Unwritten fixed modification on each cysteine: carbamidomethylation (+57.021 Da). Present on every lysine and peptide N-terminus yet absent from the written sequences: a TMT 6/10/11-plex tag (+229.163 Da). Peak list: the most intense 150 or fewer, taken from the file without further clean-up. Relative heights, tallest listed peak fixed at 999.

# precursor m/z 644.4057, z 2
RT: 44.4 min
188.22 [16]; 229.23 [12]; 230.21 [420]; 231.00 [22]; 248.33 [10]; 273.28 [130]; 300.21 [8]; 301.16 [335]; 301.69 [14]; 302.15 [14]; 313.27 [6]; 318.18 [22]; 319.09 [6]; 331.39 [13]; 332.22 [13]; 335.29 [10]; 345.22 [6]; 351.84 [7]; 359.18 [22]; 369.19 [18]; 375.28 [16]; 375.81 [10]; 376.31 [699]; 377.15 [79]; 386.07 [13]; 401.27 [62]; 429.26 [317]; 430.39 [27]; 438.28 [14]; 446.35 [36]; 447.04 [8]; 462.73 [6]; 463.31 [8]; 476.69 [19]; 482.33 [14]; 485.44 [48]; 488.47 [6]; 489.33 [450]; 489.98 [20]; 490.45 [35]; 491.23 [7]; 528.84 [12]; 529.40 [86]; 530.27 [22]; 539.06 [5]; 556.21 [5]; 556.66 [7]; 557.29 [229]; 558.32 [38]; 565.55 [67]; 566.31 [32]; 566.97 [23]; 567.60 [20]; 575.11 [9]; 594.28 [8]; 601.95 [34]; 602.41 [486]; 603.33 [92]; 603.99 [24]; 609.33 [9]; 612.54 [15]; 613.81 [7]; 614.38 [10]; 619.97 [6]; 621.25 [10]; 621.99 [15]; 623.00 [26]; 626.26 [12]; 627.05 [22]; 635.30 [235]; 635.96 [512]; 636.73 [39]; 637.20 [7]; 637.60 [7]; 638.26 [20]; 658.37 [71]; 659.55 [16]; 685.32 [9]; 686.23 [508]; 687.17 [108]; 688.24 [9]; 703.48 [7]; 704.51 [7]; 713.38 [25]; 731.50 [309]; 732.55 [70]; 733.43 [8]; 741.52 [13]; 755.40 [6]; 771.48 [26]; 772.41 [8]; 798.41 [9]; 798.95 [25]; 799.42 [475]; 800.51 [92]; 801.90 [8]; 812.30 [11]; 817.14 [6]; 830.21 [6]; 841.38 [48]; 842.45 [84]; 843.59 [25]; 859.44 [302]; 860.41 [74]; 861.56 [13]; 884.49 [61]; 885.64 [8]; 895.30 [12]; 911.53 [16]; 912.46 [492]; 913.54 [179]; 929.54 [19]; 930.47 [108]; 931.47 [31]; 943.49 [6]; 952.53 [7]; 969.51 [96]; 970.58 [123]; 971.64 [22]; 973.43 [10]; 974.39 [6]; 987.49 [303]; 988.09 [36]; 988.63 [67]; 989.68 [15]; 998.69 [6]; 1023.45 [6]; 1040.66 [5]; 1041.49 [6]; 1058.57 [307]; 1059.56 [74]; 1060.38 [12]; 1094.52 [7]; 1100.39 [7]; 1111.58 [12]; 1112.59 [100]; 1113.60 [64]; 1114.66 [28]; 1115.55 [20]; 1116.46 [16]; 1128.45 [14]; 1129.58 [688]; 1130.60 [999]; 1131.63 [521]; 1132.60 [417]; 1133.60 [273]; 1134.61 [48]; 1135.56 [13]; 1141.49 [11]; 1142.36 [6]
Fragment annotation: 376.31 [y1], 686.23 [b4], 912.46 [b6], 602.41 [y3], 799.42 [b5], 489.33 [y2], 301.16 [b1], 429.26 [b2], 731.50 [y4], 987.49 [y6], 859.44 [y5], 635.30 [p-18^2], 557.29 [b3], 913.54 [b6+i], 273.28 [a1], 970.58 [y6-17], 687.17 [b4+i], 969.51 [y6-18], 603.33 [y3+i], 800.51 [b5+i], 529.40 [a3], 842.45 [y5-17], 377.15 [y1+i], 860.41 [y5+i], 658.37 [a4], 732.55 [y4+i], 401.27 [a2], 884.49 [a6], 558.32 [b3+i], 771.48 [a5], 713.38 [y4-18], 843.59 [y5-17+i], 359.18 [y1-17], 971.64 [y6-17+i]
Proposed peptides:
* AQQELLK: 0.99
Modified residues: only the fixed ones; Formula: C52[13C]8H104N12[15N]2O16; Protein match: ATP synthase subunit epsilon (atpE, B1X3Z4); Residues: 118-124; Observed mass: 1286.797 Da; Stretches of unproven order: none

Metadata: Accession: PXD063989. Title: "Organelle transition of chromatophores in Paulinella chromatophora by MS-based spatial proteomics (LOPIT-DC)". This one is from Paulinella chromatophora. The digestion used trypsin. The measurements used Orbitrap Fusion Lumos as the mass spectrometer and CID for fragmentation. MS2 resolution: low (0.5 m/z tolerance).